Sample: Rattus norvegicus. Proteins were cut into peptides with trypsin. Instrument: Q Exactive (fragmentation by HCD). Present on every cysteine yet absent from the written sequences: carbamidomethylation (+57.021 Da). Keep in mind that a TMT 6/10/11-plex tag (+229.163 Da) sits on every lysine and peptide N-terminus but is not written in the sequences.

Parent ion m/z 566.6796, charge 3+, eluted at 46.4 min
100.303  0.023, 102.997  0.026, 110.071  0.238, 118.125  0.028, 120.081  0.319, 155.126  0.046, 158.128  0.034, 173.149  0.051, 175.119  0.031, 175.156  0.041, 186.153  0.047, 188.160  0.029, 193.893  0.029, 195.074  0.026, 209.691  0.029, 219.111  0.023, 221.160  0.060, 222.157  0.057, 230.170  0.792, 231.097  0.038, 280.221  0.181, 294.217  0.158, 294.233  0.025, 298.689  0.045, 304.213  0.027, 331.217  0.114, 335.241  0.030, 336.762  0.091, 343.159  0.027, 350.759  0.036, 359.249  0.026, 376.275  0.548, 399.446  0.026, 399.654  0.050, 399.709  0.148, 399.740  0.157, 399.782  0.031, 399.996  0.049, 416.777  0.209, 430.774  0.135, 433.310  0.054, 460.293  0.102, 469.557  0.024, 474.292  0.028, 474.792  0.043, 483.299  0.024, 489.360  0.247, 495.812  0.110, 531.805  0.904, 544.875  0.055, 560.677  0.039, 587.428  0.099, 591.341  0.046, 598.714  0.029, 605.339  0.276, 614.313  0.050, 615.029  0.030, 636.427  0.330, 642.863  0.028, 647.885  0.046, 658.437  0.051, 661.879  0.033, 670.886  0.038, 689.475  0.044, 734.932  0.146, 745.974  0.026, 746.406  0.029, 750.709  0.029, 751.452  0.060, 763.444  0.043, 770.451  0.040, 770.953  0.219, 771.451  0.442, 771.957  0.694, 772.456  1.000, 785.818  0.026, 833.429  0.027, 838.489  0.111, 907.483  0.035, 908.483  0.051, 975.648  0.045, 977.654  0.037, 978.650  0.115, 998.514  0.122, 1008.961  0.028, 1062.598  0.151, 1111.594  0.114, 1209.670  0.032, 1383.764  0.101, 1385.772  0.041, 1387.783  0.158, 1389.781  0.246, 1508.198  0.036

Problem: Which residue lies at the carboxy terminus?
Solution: Lysine, i.e. K.

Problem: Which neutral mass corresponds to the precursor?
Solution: M = (m/z − 1.00728) × 3 = 1697.017 Da.

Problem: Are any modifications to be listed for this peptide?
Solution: Modifications to report: none.

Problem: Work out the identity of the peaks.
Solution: F immonium 120.081, cleaved tag 230.170, b1 2+ 294.217, b2 2+ 350.759, y1-NH3 359.249, y1 376.275, b3 2+ 430.774, b4 2+ 474.292, y2 489.360, b5 2+ 531.805, precursor-H2O 3+ 560.677, b1 587.428, b6 2+ 605.339, y3 636.427, b7 2+ 661.879, y4 751.452, y5 838.489, y6 998.514, b5 1062.598, y7 1111.594, b6 1209.670

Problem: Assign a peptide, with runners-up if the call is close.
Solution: KLCSDFLK
Assignment confidence: 99%
Next best: n/a

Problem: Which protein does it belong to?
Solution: SBF1/SBF2 domain-containing protein (6430548M08Rikl, A6IZL7), residues 374 to 381.

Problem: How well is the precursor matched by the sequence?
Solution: Compared with the calculated m/z (566.6791), the error amounts to +0.9 ppm.